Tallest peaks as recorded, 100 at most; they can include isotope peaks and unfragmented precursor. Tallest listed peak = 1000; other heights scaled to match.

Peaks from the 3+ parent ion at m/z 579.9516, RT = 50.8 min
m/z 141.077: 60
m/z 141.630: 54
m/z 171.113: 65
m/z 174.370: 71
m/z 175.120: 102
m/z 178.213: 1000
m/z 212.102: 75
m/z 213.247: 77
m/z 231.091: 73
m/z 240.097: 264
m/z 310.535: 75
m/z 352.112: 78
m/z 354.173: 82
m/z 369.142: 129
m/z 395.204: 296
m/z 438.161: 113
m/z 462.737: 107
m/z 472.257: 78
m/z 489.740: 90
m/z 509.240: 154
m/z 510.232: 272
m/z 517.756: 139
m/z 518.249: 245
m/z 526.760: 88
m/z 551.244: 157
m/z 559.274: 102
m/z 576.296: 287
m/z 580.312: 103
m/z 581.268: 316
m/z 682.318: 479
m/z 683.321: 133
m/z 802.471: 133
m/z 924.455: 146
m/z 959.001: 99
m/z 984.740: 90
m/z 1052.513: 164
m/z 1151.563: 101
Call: EQESLVQK(+114.04)TADGYR, probability 99%
Calculated monoisotopic mass: 1736.8329 Da; Precursor error: +0.0 ppm; Bonds covered: 7 of 13; From protein: ATP-dependent RNA helicase DDX51 (DDX51, Q8N8A6); Location: 324-337; Species: Homo sapiens; Neutral mass: 1736.833 Da; Stretches of unproven order: E1-L5, T9-A10, G12-Y13
Assignments: y1 (175.12); b2-H2O (240.10); b3-H2O (369.14); y3 (395.20); y7 2+ (462.74); y4 (510.23); y8-H2O 2+ (517.76); y8-NH3 2+ (518.25); y8 2+ (526.76); y9 2+ (576.30); y6 (682.32); y6 M+1 (683.32); y7 (924.46); y8 (1052.51)

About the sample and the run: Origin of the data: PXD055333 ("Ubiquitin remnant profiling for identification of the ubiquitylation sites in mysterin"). The sample analysed here came from Homo sapiens. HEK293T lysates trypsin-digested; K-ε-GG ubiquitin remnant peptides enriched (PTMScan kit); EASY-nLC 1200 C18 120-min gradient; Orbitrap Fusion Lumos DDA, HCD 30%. The sample: strain: HEK293T; material: cells; genotype: mysterin RING finger mutant (H4014N) overexpression; extract: K-ε-GG ubiquitin remnant peptide enrichment. Protease used: trypsin. Mass spectrometer: Orbitrap Fusion Lumos. Fragmentation method: HCD.